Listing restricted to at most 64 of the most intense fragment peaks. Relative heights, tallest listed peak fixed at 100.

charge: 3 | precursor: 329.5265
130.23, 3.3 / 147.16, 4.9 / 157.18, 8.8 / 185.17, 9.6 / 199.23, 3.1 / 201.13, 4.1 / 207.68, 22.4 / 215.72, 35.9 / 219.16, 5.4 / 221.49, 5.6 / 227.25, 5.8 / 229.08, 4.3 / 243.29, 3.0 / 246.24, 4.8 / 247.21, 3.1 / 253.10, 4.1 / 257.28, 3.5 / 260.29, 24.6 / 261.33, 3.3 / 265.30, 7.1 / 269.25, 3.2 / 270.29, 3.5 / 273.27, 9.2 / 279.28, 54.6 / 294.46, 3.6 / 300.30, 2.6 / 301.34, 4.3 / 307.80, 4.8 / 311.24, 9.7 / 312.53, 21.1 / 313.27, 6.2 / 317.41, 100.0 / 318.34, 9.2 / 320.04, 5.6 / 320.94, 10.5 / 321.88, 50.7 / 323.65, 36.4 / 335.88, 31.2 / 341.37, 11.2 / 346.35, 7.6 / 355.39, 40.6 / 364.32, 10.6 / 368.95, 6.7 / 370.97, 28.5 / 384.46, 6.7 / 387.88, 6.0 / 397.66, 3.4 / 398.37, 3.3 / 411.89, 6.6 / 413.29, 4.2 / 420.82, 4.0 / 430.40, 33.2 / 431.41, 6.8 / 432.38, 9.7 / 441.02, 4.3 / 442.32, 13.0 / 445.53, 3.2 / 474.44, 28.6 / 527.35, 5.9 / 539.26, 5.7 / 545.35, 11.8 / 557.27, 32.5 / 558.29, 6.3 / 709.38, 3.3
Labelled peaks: y1 147.16 | y4^2 215.72 | y2-17 243.29 | y2 260.29 | y5^2 273.27 | b5^2 279.28 | y3-17 300.30 | b3-18 311.24 | y3 317.41 | y6-18^2 320.94 | prec-18^3 323.65 | b6^2 335.88 | b7-18^2 355.39 | b7^2 364.32 | b8^2 420.82 | y4 430.40 | y4 M+1 431.41 | b4 442.32 | y5 545.35 | b5 557.27 | b5 M+1 558.29
Proposed peptide: GRDLDLGIK
ID confidence: confident, 99%
Other contenders: none close
Mods: none; Calculated monoisotopic mass: 985.5556 Da; Explained intensity: 58%; Neutral mass: 985.558 Da; Order not fixed by the main ion series: G1-L4

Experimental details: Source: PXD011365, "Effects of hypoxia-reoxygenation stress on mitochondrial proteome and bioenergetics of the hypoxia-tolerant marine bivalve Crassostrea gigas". The sample is from Magallana gigas. The sample: material: gill mitochondria; extract: phosphoprotein-enriched mitochondrial proteins. Protease: trypsin. Fragment tolerance: 0.5 m/z.